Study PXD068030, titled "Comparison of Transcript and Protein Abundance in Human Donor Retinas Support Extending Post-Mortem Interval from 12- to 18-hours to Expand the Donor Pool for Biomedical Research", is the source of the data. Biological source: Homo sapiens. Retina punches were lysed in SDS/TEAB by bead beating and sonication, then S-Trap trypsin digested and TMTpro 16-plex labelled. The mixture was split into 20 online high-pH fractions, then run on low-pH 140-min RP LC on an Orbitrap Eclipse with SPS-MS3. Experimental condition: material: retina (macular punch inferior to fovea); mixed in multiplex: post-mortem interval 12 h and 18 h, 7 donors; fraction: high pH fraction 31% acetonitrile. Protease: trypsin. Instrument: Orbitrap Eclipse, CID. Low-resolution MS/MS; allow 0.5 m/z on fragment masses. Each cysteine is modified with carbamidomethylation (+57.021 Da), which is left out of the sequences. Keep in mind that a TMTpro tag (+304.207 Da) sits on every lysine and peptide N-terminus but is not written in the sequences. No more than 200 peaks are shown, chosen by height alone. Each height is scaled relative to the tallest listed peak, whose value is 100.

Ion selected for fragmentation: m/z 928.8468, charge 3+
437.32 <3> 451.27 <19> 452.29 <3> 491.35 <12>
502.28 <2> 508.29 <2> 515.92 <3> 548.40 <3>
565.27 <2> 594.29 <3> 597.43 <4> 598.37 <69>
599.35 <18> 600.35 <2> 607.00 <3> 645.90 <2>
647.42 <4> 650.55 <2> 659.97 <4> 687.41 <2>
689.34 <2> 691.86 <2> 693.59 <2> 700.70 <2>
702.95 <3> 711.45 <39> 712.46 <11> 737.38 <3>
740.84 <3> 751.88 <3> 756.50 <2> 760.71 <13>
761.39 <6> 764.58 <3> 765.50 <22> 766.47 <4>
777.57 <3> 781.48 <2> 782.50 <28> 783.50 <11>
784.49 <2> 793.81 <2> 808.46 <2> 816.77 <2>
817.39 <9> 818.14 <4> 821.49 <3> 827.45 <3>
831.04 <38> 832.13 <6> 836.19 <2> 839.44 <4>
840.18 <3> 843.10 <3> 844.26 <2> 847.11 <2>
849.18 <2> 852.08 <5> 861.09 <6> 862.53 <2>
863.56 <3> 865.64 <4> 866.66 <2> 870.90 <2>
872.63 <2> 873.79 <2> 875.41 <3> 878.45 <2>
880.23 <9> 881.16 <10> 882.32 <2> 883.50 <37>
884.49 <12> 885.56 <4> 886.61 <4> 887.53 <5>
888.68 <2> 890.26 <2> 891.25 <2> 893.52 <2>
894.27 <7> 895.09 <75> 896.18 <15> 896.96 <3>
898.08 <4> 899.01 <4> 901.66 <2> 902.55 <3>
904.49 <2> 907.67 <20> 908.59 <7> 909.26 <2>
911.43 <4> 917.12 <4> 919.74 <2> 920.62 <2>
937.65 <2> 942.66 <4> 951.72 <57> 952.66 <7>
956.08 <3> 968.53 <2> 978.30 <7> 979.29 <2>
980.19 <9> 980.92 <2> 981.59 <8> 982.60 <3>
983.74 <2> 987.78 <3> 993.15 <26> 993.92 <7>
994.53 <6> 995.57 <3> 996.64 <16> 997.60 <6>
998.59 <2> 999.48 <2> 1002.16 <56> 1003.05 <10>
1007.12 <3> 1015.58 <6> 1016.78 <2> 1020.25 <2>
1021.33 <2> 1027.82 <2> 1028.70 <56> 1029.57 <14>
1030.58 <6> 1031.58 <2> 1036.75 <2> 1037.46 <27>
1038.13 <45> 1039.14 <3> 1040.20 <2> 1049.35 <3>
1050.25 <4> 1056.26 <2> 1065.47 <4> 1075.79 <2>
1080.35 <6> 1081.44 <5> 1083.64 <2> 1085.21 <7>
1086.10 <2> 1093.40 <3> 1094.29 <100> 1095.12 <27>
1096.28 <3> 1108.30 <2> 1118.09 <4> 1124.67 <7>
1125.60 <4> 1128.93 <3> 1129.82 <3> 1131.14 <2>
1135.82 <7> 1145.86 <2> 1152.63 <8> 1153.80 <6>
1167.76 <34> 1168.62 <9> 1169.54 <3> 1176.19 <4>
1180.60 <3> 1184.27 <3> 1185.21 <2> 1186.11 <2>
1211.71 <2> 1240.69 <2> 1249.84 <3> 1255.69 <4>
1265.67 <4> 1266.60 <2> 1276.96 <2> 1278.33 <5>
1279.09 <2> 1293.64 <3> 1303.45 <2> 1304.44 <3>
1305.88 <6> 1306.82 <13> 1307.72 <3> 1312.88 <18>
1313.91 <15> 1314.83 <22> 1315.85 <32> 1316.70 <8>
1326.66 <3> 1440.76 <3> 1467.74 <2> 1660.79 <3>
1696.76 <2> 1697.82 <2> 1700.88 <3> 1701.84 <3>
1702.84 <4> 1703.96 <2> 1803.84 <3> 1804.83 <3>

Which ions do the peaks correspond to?
* 1094.29 = b15++
* 895.09 = b11++
* 598.37 = y2
* 951.72 = b12++
* 1002.16 = b13++
* 1028.70 = b14-H2O++
* 711.45 = y3
* 831.04 = b10++
* 883.50 = y5
* 1167.76 = b16++
* 782.50 = y4
* 1037.46 = b14++
* 993.15 = b13-H2O++
* 765.50 = b9++ or y4-NH3
* 451.27 = y1
* 599.35 = y2 13C
* 996.64 = y6
* 491.35 = b3++
* 884.49 = y5 13C
* 712.46 = y3 13C
* 783.50 = y4 13C
* 981.59 = b3
* 1124.67 = y7
* 997.60 = y6 13C
* 1255.69 = y8
* 1660.79 = b10
* 1803.84 = y14
* 982.60 = b3 13C
* 1804.83 = y14 13C
* 452.29 = y1 13C

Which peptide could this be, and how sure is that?
EKDGSSSTEMQLTAIFK
Certainty: near certain, 99%

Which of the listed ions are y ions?
y1, y2, y3, y4, y5, y6, y7, y8 and y14.